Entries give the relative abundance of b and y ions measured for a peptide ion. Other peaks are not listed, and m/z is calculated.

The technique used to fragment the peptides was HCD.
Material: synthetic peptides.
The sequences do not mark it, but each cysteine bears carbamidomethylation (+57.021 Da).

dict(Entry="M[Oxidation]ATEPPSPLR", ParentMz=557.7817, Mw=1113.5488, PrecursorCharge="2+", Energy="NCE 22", peakList=[(175.119, 2, "y1"), (219.080, 37, "b2"), (288.203, 1, "y2"), (320.127, 11, "b3"), (333.700, 15, "y6++"), (385.256, 6, "y3"), (398.222, 1, "y7++"), (448.745, 1, "y8++"), (449.170, 32, "b4"), (472.288, 1, "y4"), (546.223, 2, "b5"), (569.341, 7, "y5"), (643.276, 1, "b6"), (666.393, 100, "y6"), (730.308, 2, "b7"), (795.436, 18, "y7"), (896.484, 25, "y8"), (940.444, 1, "b9"), (967.521, 3, "y9")])

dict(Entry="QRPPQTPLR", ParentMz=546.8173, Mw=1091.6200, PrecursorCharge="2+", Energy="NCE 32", peakList=[(175.119, 28, "y1"), (285.167, 45, "b2"), (356.211, 4, "y6++"), (385.256, 4, "y3"), (403.219, 2, "b7++"), (404.737, 29, "y7++"), (486.303, 2, "y4"), (607.331, 3, "b5"), (708.379, 8, "b6"), (711.415, 4, "y6"), (808.468, 100, "y7"), (918.516, 15, "b8")])

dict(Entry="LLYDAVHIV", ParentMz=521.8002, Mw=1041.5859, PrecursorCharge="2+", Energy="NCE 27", peakList=[(118.086, 1, "y1"), (227.175, 52, "b2"), (231.170, 2, "y2"), (368.229, 20, "y3"), (390.239, 2, "b3"), (406.719, 2, "b7++"), (408.716, 9, "y7++"), (465.258, 2, "y8++"), (467.298, 5, "y4"), (505.266, 1, "b4"), (538.335, 9, "y5"), (653.362, 22, "y6"), (675.371, 1, "b6"), (812.430, 5, "b7"), (816.425, 100, "y7"), (929.509, 14, "y8")])

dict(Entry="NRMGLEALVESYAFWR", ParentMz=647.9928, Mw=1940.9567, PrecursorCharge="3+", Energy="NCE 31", peakList=[(175.119, 19, "y1"), (230.110, 3, "b4++"), (361.198, 19, "y2"), (386.692, 31, "b7++"), (443.234, 20, "b8++"), (459.213, 3, "b4"), (492.768, 12, "b9++"), (508.267, 31, "y3"), (572.297, 7, "b5"), (579.304, 46, "y4"), (701.340, 34, "b6"), (742.367, 35, "y5"), (742.383, 35, "y12++"), (772.377, 95, "b7"), (829.399, 68, "y6"), (885.461, 100, "b8"), (958.442, 99, "y7"), (984.530, 22, "b9"), (1057.510, 41, "y8"), (1113.572, 5, "b10"), (1170.594, 5, "y9")])

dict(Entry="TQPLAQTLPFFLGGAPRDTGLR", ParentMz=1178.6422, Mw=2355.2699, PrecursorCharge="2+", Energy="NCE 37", peakList=[(175.119, 39, "y1"), (230.114, 59, "b2"), (288.203, 3, "y2"), (327.166, 12, "b3"), (345.224, 6, "y3"), (440.250, 6, "b4"), (446.272, 100, "y4"), (511.287, 24, "b5"), (561.299, 10, "y5"), (752.407, 11, "y14++"), (808.949, 4, "y15++"), (814.453, 5, "y7"), (959.021, 4, "y18++"), (1064.089, 18, "y20++"), (1503.807, 12, "y14")])

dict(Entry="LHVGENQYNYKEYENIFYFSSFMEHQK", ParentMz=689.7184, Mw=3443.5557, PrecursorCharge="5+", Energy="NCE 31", peakList=[(147.113, 26, "y1"), (251.150, 77, "b2"), (275.171, 20, "y2"), (325.666, 11, "b6++"), (350.219, 40, "b3"), (389.696, 9, "b7++"), (407.240, 6, "b4"), (412.230, 40, "y3"), (453.711, 6, "y7++"), (497.227, 35, "y8++"), (528.249, 8, "b9++"), (536.283, 34, "b5"), (541.273, 22, "y4"), (570.761, 69, "y9++"), (650.326, 28, "b6"), (652.292, 67, "y10++"), (672.313, 49, "y5"), (725.827, 65, "y11++"), (738.349, 11, "b12++"), (778.384, 75, "b7"), (819.382, 47, "y6"), (839.390, 9, "y13++"), (884.402, 28, "b14++"), (906.414, 58, "y7"), (941.424, 60, "b15++"), (993.446, 100, "y8"), (1055.490, 20, "b9"), (1140.514, 60, "y9"), (1218.554, 23, "b10"), (1303.578, 20, "y10")])

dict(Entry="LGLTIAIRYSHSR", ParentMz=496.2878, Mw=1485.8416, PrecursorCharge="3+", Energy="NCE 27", peakList=[(171.113, 9, "b2"), (175.119, 6, "y1"), (284.197, 2, "b3"), (385.245, 2, "b4"), (399.210, 2, "y3"), (459.749, 5, "y7++"), (495.267, 16, "y8++"), (551.809, 29, "y9++"), (602.333, 66, "y10++"), (658.875, 35, "y11++"), (687.386, 100, "y12++")])

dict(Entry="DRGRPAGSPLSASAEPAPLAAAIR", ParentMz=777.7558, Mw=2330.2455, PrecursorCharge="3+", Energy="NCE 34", peakList=[(175.119, 30, "y1"), (243.133, 5, "b4++"), (272.135, 5, "b2"), (288.203, 2, "y2"), (291.659, 1, "b5++"), (329.157, 1, "b3"), (355.688, 2, "b7++"), (356.229, 22, "y7++"), (359.240, 4, "y3"), (391.748, 2, "y8++"), (399.204, 6, "b8++"), (430.277, 6, "y4"), (440.274, 5, "y9++"), (447.731, 2, "b9++"), (485.258, 7, "b4"), (501.314, 16, "y5"), (504.273, 8, "b10++"), (547.789, 10, "b11++"), (582.311, 1, "b5"), (583.307, 10, "b12++"), (614.398, 7, "y6"), (626.823, 20, "b13++"), (653.348, 4, "b6"), (662.342, 17, "b14++"), (710.369, 1, "b7"), (711.451, 44, "y7"), (726.863, 61, "b15++"), (775.390, 6, "b16++"), (782.488, 13, "y8"), (797.401, 8, "b8"), (810.908, 20, "b17++"), (859.434, 1, "b18++"), (875.478, 1, "y19++"), (879.541, 100, "y9"), (915.977, 2, "b19++"), (924.005, 1, "y20++"), (951.495, 3, "b20++"), (987.014, 4, "b21++"), (1002.055, 1, "y21++"), (1007.538, 1, "b10"), (1008.584, 16, "y10"), (1022.532, 6, "b22++"), (1030.566, 4, "y22++"), (1079.074, 2, "b23++"), (1079.621, 12, "y11"), (1165.607, 1, "b12"), (1166.653, 10, "y12"), (1237.690, 5, "y13"), (1323.676, 1, "b14"), (1324.722, 6, "y14"), (1452.719, 1, "b15"), (1534.859, 2, "y16"), (1678.912, 1, "y18"), (1847.002, 1, "y20")])

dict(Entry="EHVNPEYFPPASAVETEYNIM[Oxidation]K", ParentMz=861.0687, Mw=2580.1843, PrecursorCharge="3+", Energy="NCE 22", peakList=[(147.113, 9, "y1"), (294.148, 8, "y2"), (366.177, 4, "b3"), (480.220, 7, "b4"), (508.727, 6, "b8++"), (521.275, 9, "y4"), (557.254, 12, "b9++"), (571.774, 4, "y9++"), (577.273, 3, "b5"), (641.299, 7, "b11++"), (684.339, 16, "y5"), (684.815, 9, "b12++"), (706.315, 3, "b6"), (720.333, 17, "b13++"), (769.867, 19, "b14++"), (783.379, 100, "y14++"), (813.381, 11, "y6"), (834.389, 13, "b15++"), (856.914, 13, "y15++"), (869.379, 18, "b7"), (884.912, 6, "b16++"), (914.429, 25, "y7"), (938.445, 3, "y16++"), (949.434, 7, "b17++"), (1016.447, 67, "b8"), (1030.965, 3, "b18++"), (1043.471, 36, "y8"), (1051.493, 3, "y18++"), (1087.987, 3, "b19++"), (1113.500, 6, "b9"), (1142.540, 14, "y9"), (1144.529, 4, "b20++"), (1213.577, 4, "y10"), (1281.590, 6, "b11"), (1300.609, 6, "y11"), (1439.659, 6, "b13"), (1468.699, 8, "y13"), (1565.752, 3, "y14")])

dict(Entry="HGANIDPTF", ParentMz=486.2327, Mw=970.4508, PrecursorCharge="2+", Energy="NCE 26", peakList=[(166.086, 38, "y1"), (195.088, 3, "b2"), (267.134, 7, "y2"), (304.643, 7, "b6++"), (353.169, 8, "b7++"), (364.187, 26, "y3"), (380.168, 5, "b4"), (403.693, 7, "b8++"), (479.214, 2, "y4"), (493.252, 13, "b5"), (608.279, 100, "b6"), (705.331, 5, "b7"), (806.379, 27, "b8")])